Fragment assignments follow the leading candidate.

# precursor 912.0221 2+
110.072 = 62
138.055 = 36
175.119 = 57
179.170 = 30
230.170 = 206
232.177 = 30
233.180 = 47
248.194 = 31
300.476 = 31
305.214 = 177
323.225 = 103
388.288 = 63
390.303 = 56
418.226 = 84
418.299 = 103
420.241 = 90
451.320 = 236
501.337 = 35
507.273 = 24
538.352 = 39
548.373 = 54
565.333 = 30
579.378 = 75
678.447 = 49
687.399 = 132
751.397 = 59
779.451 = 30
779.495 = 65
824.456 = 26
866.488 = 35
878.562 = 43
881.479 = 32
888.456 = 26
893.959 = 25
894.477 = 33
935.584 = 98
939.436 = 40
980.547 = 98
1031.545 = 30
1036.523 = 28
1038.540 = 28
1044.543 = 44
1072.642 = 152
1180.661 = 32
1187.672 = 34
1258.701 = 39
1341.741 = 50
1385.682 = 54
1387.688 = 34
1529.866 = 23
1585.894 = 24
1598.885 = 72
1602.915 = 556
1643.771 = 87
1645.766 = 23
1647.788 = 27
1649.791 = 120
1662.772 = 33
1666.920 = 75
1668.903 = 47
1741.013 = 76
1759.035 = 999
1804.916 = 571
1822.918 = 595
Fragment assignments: 451.32 = y1 +K(tmtpro), 579.38 = y2 +Q, 678.45 = y3 +V, 779.50 = y4 +T, 878.56 = y5 +V, 935.58 = y6 +G, 1072.64 = y7 +H, 1187.67 = y8 +D, 1258.70 = y9 +A, 418.30 = b1 +(tmtpro)-L, 565.33 = b2 +M(ox), 751.40 = b4 +AD, 888.46 = b5 +H, 1044.54 = b7 +GV, 1341.74 = y10-CH4SO, 501.34 = b2-CH4SO, 687.40 = b4-CH4SO, 824.46 = b5-CH4SO, 881.48 = b6-CH4SO, 980.55 = b7-CH4SO, 1180.66 = b9-CH4SO, 390.30 = a1, 110.07 = imm H, 305.21 = intact tag
Putative peptide: (tmtpro)-LM(ox)ADHGVTVQK(tmtpro) - 0.99
PTMs: a TMTpro tag on the N-terminus, oxidation on M2 and a TMTpro tag on K11 | Precursor mass error: +1.6 ppm | Explained intensity: 28% | Bonds covered: 10 of 10 | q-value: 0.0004 | Protein match: succinate--CoA ligase (GDP-forming) (SUCLG2, A0A9F2W941) | Location: 49-59 | Protein's organism: Python bivittatus | Precursor neutral mass: 1822.030 Da

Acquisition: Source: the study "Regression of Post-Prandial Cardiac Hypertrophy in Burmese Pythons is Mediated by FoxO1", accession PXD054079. Biological source: Python bivittatus. Sample conditions: material: heart ventricle tissue; mixed: pooled feeding timepoints (TMT multiplex). The peptides result from digestion with trypsin. Which instrument? Q Exactive HF-X. Fragment m/z values are singly charged equivalents where a charge could be assigned, and as recorded otherwise.